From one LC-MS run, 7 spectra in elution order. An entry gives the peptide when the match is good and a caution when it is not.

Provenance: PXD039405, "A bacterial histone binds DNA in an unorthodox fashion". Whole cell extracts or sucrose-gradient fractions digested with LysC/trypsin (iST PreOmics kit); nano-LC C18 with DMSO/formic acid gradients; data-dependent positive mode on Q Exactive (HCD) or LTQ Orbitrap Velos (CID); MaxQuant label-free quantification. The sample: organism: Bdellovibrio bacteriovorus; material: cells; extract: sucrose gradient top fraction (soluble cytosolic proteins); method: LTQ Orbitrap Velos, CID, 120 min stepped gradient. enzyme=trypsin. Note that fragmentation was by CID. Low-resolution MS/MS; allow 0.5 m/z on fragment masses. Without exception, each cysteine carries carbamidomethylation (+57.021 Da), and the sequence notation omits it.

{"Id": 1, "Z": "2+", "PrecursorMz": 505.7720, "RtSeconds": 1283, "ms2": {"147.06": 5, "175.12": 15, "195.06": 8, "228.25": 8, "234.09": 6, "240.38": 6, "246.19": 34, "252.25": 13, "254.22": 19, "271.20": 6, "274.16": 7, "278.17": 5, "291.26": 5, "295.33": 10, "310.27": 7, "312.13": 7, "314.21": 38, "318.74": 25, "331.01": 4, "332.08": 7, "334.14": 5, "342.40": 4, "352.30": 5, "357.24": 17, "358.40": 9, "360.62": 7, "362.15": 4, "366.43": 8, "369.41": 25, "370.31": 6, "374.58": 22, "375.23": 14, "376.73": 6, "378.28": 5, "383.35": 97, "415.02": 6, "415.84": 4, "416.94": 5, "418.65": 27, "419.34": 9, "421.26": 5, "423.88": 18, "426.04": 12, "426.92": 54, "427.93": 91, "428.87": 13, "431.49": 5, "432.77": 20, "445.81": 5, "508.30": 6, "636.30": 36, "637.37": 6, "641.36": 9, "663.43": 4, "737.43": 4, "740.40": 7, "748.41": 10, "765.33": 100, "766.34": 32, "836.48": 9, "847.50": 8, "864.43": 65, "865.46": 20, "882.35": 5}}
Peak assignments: 147.06 = y1+ +K | 246.19 = y2+ +V | 375.23 = y3+ +E | 641.36 = y5+ +HE | 740.40 = y6+ +V | 271.20 = b2+ +NR | 636.30 = b5+ +VHE | 318.74 = b5++ | 765.33 = b6+ +E | 383.35 = b6++ | 864.43 = b7+ +V | 432.77 = b7++ | 228.25 = y2-H2O+ | 357.24 = y3-H2O+ | 352.30 = b3-H2O+ | 748.41 = b6-NH3+ | 847.50 = b7-NH3+ | 836.48 = a7+ | 254.22 = b2-NH3+ or b4++ | 637.37 = b5+ iso1 | 766.34 = b6+ iso1 | 865.46 = b7+ iso1
Leading candidate: NRVHEEVK (prob. 0.85)
Modifications: none
Precursor error: -1.0 ppm
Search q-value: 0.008
Order taken from the database: N1-R2, H4-E5

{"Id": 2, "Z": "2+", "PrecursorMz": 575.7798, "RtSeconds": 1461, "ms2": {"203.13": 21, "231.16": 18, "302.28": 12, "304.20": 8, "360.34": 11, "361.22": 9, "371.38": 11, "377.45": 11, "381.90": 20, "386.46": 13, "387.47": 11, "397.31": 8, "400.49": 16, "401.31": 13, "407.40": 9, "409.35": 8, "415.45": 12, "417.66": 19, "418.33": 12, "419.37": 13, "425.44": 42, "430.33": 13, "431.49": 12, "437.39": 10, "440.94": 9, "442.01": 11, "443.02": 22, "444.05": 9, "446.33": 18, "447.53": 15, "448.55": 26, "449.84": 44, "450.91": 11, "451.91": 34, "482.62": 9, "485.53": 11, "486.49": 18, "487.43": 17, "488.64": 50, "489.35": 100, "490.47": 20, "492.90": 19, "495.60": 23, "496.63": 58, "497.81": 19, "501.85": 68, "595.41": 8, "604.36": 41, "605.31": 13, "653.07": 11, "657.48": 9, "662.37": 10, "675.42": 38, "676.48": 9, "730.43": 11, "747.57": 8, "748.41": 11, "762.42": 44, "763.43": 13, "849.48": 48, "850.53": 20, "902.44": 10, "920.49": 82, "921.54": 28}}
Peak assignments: 360.34 = y3+ +GRK | 489.35 = y4+ +E | 604.36 = y5+ +D | 675.42 = y6+ +A | 762.42 = y7+ +S | 381.90 = y7++ | 849.48 = y8+ +S | 425.44 = y8++ | 920.49 = y9+ +A | 231.16 = b2+ +VM | 302.28 = b3+ +A | 662.37 = b7+ | 902.44 = y9-H2O+ | 203.13 = a2+ | 490.47 = y4+ iso1 | 605.31 = y5+ iso1 | 676.48 = y6+ iso1 | 763.43 = y7+ iso1 | 850.53 = y8+ iso1 | 921.54 = y9+ iso1
Leading candidate: VMASSADEGRK (prob. 0.98)
Modifications: none
Precursor error: +0.2 ppm
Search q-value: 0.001
Order taken from the database: V1-M2, G9-K11

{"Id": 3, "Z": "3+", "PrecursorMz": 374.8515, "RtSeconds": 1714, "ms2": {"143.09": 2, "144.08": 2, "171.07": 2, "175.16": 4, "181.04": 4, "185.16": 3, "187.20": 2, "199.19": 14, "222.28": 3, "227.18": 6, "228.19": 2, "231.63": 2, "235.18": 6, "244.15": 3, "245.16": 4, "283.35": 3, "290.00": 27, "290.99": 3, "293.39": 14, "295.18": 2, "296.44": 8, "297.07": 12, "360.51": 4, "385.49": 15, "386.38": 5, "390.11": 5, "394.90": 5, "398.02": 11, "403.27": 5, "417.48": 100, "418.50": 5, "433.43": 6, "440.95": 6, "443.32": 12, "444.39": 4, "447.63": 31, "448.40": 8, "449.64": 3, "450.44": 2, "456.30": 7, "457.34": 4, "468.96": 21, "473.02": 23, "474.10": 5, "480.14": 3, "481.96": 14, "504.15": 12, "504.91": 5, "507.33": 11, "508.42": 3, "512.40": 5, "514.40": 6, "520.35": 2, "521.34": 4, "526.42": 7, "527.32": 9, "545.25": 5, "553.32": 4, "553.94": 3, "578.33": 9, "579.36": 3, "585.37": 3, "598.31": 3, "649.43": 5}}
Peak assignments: 175.16 = y1+ +R | 290.00 = y2+ +D | 403.27 = y3+ +L | 468.96 = y8++ | 296.44 = b5++ | 417.48 = b7++ +EL
Leading candidate: WTGM(ox)VELDR (prob. 0.25)

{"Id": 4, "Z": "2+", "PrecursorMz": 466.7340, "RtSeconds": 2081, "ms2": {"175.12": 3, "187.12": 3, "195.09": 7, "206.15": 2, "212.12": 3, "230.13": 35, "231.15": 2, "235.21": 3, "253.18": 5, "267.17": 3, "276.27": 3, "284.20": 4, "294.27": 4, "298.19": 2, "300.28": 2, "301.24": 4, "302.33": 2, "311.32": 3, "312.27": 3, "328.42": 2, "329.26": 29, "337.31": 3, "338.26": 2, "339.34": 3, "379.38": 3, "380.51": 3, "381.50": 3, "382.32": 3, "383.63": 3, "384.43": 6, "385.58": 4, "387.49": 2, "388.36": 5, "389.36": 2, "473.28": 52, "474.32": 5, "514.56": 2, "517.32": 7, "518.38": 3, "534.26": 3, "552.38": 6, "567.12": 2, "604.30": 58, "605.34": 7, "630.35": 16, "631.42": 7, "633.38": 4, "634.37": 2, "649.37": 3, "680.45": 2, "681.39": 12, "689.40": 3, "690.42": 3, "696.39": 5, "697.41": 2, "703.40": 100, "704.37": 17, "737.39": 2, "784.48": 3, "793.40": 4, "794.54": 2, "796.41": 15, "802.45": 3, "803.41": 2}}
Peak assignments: 175.12 = y1+ +R | 473.28 = y4+ +PNS | 604.30 = y5+ +M | 703.40 = y6+ +V | 230.13 = b2+ +TQ | 329.26 = b3+ +V | 212.12 = b2-H2O+ | 301.24 = a3+ | 474.32 = y4+ iso1 | 605.34 = y5+ iso1 | 704.37 = y6+ iso1
Leading candidate: TQVMPNSR (prob. 0.60)

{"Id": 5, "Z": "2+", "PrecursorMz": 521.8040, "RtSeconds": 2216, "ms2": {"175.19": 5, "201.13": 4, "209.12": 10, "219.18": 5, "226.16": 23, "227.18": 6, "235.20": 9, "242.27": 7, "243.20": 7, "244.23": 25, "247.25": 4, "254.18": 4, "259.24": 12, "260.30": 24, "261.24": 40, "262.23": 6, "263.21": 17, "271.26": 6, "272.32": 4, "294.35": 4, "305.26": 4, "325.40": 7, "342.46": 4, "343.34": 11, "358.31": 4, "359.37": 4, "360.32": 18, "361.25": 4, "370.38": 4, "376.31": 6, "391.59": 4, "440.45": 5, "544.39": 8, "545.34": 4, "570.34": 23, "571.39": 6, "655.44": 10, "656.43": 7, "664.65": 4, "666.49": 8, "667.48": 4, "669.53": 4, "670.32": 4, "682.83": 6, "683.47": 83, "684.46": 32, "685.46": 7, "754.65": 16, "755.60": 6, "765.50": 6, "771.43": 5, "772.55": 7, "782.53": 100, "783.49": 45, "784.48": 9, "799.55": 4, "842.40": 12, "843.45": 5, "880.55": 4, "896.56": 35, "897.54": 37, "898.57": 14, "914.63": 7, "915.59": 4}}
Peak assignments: 261.24 = y2+ +NK | 360.32 = y3+ +V | 544.39 = y5+ +AI | 772.55 = y7+ +VE | 271.26 = b2+ +NR | 370.38 = b3+ +V | 570.34 = b5+ +EA | 683.47 = b6+ +I | 782.53 = b7+ +V | 896.56 = b8+ +N | 244.23 = y2-NH3+ | 343.34 = y3-NH3+ | 254.18 = b2-NH3+ | 666.49 = b6-NH3+ | 765.50 = b7-NH3+ | 655.44 = y6-H2O+ or a6+ | 361.25 = y3+ iso1 | 545.34 = y5+ iso1 | 571.39 = b5+ iso1 | 667.48 = b6-NH3+ iso1 | 684.46 = b6+ iso1 | 783.49 = b7+ iso1
Leading candidate: NRVEAIVNK (prob. 0.90)
Modifications: none
Precursor error: +0.3 ppm
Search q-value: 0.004
Order taken from the database: N1-R2

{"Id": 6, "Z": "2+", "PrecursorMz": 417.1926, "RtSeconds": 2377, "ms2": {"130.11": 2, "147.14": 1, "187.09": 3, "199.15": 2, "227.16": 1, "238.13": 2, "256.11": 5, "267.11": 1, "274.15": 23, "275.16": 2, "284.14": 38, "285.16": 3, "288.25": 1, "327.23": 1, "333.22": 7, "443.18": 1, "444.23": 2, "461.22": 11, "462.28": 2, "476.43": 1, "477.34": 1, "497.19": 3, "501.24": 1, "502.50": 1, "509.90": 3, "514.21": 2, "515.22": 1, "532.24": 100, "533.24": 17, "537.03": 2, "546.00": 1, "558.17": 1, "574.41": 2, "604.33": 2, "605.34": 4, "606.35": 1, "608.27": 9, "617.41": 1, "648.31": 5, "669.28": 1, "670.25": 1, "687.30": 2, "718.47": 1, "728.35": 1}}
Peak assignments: 333.22 = y3+ +GEK | 461.22 = y4+ +Q | 532.24 = y5+ +A | 687.30 = b6+ | 284.14 = b2-H2O+ | 274.15 = a2+ | 462.28 = y4+ iso1 | 533.24 = y5+ iso1
Leading candidate: DWAQGEK (prob. 0.95)
Modifications: none
Precursor error: -1.1 ppm
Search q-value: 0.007
Order taken from the database: D1-W2, G5-E6

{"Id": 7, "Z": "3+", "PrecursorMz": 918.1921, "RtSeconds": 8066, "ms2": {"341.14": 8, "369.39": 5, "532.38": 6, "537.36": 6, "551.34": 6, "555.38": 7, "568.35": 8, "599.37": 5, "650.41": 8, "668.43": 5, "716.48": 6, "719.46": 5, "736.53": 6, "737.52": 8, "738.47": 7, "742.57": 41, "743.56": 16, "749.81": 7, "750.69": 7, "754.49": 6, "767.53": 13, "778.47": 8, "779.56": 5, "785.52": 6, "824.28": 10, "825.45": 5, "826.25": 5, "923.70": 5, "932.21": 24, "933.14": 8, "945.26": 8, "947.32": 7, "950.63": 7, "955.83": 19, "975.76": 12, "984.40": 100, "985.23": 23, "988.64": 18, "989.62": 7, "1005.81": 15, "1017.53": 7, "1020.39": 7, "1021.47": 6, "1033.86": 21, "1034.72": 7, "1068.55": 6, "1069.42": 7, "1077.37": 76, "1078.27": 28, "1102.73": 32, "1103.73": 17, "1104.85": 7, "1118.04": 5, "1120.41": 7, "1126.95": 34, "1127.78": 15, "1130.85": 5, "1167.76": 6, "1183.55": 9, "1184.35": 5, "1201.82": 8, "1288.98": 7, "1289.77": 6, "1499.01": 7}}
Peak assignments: no assignments
Leading candidate: no peptide assigned